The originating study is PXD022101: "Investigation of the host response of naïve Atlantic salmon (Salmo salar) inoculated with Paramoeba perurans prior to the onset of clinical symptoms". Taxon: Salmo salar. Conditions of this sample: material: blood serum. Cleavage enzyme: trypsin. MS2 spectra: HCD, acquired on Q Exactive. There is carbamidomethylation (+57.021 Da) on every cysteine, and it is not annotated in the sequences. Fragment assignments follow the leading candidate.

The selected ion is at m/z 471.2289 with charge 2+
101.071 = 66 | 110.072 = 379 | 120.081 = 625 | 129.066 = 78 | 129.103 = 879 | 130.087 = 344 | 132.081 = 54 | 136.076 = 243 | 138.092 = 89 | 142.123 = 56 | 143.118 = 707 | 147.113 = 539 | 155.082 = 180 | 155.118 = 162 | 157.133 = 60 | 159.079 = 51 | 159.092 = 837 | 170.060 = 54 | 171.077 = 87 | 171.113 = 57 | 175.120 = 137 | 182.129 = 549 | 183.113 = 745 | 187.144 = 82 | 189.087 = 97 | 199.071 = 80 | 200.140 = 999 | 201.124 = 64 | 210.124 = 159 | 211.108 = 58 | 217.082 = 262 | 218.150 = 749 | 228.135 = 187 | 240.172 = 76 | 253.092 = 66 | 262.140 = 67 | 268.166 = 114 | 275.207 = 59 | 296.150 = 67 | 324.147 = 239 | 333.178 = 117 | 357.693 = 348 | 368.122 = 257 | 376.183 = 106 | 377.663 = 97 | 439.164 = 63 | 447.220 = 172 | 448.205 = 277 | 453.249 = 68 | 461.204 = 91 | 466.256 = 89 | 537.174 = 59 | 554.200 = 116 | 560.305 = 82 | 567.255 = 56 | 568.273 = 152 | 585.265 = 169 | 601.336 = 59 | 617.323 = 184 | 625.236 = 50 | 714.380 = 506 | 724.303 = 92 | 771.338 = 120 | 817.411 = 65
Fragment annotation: 147.113 -> y1; 218.150 -> y2; 333.178 -> y3; 448.205 -> y4; 585.265 -> y5; 771.338 -> y6; 171.113 -> b2; 724.303 -> b6; 129.103 -> y1-H2O; 130.087 -> y1-NH3; 200.140 -> y2-H2O; 201.124 -> y2-NH3; 567.255 -> y5-H2O; 377.663 -> y6-NH3 2+; 143.118 -> a2; 368.122 -> HN(deam)D internal; 554.200 -> WHN(deam)D internal; 110.072 -> imm. H; 159.092 -> imm. W
Rank 1: GIWHN(deam)DAK
How sure: secure
Theoretical neutral mass: 940.4403 Da; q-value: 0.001; Stretches of unproven order: G1-I2